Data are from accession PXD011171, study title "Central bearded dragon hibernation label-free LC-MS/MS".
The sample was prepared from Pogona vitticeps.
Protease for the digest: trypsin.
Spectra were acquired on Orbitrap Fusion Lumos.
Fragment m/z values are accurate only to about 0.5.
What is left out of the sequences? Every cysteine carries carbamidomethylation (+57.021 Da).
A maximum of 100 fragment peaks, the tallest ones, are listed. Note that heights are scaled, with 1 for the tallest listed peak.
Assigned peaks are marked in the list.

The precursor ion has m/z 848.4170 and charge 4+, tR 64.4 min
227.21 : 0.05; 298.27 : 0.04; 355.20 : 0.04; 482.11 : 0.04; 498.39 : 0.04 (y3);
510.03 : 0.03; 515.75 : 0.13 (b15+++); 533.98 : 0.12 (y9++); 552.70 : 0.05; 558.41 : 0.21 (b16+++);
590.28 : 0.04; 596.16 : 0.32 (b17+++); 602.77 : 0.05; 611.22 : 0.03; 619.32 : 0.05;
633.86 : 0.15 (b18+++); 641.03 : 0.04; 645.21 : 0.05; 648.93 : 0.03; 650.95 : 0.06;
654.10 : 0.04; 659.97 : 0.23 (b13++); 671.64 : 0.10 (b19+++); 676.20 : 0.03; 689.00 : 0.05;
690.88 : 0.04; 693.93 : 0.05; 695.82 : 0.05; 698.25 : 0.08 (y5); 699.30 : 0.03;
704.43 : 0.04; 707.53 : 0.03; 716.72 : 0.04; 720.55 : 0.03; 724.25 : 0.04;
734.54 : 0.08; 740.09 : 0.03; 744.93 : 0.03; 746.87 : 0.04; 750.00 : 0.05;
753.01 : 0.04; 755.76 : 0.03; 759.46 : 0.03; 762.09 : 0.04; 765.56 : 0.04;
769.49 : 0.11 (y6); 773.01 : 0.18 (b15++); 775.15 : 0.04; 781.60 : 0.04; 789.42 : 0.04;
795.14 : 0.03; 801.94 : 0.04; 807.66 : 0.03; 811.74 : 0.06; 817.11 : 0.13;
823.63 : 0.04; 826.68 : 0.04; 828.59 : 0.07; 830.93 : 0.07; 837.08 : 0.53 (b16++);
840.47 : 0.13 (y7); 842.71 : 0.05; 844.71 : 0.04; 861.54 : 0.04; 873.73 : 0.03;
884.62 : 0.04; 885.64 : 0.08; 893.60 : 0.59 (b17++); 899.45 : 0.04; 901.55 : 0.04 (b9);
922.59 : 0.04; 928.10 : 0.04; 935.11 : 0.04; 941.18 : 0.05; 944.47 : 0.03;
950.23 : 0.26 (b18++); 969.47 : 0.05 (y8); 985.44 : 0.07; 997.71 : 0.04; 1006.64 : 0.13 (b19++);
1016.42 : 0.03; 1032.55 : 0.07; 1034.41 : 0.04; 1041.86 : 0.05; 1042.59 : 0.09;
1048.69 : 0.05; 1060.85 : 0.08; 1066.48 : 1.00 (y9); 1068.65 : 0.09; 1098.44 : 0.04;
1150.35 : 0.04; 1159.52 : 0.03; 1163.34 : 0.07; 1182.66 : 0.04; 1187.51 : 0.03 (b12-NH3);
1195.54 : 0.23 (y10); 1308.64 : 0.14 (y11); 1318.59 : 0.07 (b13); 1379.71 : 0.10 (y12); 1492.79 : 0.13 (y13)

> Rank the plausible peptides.
HAAYKAGMASSENPEQLIIALEPEAASIYCR 0.99

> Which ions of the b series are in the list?
b9, b13, b15, b16, b17, b18 and b19.

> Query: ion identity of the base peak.
Identity of m/z 1066.48: y9 - the last 9 residues (PEAASIYCR), charge 1+.